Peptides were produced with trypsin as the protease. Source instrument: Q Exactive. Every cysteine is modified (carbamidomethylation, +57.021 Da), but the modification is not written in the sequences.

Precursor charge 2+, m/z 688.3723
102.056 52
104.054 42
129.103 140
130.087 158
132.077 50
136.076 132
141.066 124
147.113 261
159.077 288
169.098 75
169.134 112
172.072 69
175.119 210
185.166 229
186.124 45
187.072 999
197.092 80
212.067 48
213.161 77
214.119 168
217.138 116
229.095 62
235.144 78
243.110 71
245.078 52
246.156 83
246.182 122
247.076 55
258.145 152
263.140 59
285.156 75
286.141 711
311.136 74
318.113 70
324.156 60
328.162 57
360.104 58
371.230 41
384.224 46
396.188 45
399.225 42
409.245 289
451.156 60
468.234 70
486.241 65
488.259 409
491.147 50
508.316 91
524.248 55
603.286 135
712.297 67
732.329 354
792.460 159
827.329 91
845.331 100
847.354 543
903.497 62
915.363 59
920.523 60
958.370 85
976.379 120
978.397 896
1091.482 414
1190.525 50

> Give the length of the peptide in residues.
12 amino acid residues.

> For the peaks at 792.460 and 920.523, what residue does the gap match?
Taking the difference yields 128.063, in agreement with glutamine (Q), residue mass 128.059.

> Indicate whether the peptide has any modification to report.
No reportable modification.

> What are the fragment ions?
| m/z | ion |
|---|---|
| 147.113 | y1 |
| 246.182 | y2 |
| 409.245 | y3 |
| 508.316 | y4 |
| 792.460 | y7 |
| 920.523 | y8 |
| 214.119 | b2 |
| 328.162 | b3 |
| 129.103 | y1-H2O |
| 130.087 | y1-NH3 |
| 903.497 | y8-NH3 |
| 197.092 | b2-NH3 |
| 311.136 | b3-NH3 |
| 186.124 | a2 |
| 136.076 | immonium Y |

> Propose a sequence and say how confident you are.
VNNQQGNLVYVK 0.99

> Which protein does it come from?
Ig-like domain-containing protein (FUT82_04270, A0AAE6IS66, Treponema phagedenis), residues 1497 to 1508; number of other genes with the same peptide: 1.